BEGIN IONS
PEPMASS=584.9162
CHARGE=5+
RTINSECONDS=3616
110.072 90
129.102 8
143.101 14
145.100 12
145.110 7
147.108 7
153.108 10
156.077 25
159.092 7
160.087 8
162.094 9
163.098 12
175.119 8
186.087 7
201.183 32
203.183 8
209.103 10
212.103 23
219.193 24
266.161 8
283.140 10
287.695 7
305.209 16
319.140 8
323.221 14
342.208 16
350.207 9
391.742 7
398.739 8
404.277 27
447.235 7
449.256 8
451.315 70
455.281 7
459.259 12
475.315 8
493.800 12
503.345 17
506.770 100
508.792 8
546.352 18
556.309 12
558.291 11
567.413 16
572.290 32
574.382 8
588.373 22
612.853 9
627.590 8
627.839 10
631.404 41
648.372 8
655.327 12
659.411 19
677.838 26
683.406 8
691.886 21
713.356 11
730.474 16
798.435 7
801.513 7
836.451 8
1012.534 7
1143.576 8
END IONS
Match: (+304.21)-AVAHVDDMPNALSALSDLHAHK(+304.21) - 99%
Modified residues: an iTRAQ 8-plex tag on the N-terminus and an iTRAQ 8-plex tag on K22
Elemental formula: C113[13C]14H206N36[15N]2O38S
Calculated monoisotopic mass: 2919.5486 Da
Intensity explained: 56%
Backbone bonds with an ion: 18 of 21
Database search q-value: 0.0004
Protein: Hemoglobin subunit alpha (HBA1, P69905)
Position in protein: 70-91
Matched peaks: 110.072 H immonium, 186.087 NA internal, 209.103 AH internal, 212.103 PN internal, 266.161 y4+++, 283.140 PNA internal, 305.209 tag ion, 342.208 b4++, 391.742 b5++, 398.739 y4++, 449.256 b6++, 451.315 y1, 455.281 y5++, 475.315 b2, 506.770 b7++, 546.352 b3, 556.309 y7++, 572.290 b8++, 588.373 y2, 612.853 y8++, 648.372 y9++, 659.411 y3, 677.838 b10++, 683.406 b4, 691.886 y10++, 713.356 b11++, 1012.534 b7, 1143.576 b8

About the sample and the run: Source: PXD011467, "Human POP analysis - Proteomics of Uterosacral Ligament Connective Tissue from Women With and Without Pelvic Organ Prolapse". This sample is of Homo sapiens origin. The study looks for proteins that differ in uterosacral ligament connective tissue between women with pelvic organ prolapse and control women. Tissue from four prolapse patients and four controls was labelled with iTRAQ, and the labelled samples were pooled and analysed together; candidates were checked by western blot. Sample details: material: uterosacral ligament connective tissue. The peptides result from digestion with trypsin. The measurements were made on Q Exactive.